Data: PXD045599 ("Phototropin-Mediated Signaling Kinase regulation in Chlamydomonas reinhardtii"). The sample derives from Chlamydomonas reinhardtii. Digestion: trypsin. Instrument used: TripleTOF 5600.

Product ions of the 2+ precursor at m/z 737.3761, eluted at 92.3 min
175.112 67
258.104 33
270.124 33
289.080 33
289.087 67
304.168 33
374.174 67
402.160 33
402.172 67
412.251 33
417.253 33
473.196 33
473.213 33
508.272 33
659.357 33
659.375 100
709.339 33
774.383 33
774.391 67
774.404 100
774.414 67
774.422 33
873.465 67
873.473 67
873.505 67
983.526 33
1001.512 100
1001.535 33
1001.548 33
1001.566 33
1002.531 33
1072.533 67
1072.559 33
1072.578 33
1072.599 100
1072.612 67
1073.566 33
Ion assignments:
| m/z | ion |
|---|---|
| 289.087 | b(2) |
| 304.168 | y(2) |
| 374.174 | a(3) |
| 402.172 | b(3) |
| 417.253 | y(3) |
| 473.213 | b(4) |
| 659.375 | y(5) |
| 774.404 | y(6) |
| 873.465 | y(7) |
| 983.526 | y(8)-H2O |
| 1001.535 | y(8) |
| 1002.531 | y(8) M+1 |
| 1072.559 | y(9) |
Top candidate: (ac)-MDIAQVDEIIER - 0.99
Mods: acetylation on the N-terminus; Calculated monoisotopic mass: 1472.7181 Da; Backbone bonds with an ion: 8 of 11; Organism: Chlamydomonas reinhardtii